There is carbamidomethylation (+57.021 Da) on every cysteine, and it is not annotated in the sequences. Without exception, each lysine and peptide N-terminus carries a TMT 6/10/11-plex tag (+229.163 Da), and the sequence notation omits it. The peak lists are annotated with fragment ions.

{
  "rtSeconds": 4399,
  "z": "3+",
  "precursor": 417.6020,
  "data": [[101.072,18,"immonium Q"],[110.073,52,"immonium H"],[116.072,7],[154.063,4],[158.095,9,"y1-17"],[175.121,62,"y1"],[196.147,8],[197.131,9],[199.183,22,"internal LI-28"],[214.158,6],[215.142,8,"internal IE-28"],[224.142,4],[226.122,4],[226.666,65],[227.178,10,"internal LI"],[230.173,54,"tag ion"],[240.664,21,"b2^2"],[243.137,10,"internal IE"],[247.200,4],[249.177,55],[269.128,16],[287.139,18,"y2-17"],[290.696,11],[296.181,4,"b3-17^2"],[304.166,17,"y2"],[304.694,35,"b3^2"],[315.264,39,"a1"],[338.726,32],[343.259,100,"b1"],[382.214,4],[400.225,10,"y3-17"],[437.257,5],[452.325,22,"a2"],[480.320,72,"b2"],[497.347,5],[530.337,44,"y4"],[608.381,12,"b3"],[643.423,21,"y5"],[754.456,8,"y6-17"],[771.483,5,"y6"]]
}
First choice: LHQLIIER
Est. probability: 99%
Elemental formula: C54[13C]4H100N15[15N]O14 | Theoretical neutral mass: 1249.7709 Da | Precursor mass error: +10.6 ppm | Intensity explained: 74% | Bonds covered: 6 of 7 | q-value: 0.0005 | Protein: Protein serine/threonine phosphatase (Dhaf_3847, B8FS75) | Location: 218-225 | Protein's organism: Desulfitobacterium hafniense | Observed mass: 1249.784 Da | Order not fixed by the main ion series: none

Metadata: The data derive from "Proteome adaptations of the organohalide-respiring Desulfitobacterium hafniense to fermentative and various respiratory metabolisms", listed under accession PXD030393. Sample from Desulfitobacterium hafniense DCB-2. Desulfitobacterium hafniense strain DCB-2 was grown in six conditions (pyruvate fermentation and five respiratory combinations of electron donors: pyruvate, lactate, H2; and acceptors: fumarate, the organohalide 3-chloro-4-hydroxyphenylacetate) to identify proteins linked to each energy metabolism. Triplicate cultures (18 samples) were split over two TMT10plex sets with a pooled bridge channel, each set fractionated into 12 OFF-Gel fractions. Sample details: strain: DCB-2; material: cells; extract: OFF-Gel peptide fraction; fraction: 09. The digestion used trypsin. Mass spectrometer Orbitrap Fusion Lumos, fragmentation HCD.